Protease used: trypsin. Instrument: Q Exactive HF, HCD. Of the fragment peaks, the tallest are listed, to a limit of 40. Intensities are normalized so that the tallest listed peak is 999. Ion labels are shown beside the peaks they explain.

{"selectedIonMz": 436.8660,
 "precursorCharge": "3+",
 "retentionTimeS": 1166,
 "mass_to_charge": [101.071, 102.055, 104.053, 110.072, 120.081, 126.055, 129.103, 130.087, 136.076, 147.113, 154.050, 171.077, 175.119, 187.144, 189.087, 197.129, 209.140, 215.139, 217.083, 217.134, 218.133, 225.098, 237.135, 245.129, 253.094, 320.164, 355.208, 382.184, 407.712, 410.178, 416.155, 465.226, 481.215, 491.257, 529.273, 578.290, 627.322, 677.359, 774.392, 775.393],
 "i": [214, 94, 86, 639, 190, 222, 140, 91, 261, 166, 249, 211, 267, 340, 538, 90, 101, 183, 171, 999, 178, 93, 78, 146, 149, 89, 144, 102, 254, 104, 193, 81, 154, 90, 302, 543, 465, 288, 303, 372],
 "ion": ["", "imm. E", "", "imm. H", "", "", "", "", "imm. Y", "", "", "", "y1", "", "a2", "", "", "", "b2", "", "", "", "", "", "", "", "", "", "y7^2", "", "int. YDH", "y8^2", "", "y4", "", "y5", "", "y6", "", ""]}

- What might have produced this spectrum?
  SEYDHVSNTTR - confident, 99%